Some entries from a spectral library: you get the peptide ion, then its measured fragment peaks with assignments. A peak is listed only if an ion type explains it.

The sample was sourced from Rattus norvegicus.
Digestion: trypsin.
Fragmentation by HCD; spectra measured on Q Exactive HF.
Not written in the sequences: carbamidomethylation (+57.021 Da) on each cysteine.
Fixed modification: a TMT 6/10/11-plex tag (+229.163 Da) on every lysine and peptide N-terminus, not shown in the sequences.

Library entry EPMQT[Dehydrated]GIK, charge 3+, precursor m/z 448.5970
101.072|7 Imm-Q
104.053|18 Imm-M
230.171|29 cleaved tag
331.218|4 a1
359.213|51 b1
376.276|100 y1
456.267|36 b2
489.362|19 y2
546.384|13 y3
559.319|17 a3
587.307|26 b3
715.366|5 b4
740.454|15 y5-NH3
838.398|6 b6-NH3
Conf.: highly likely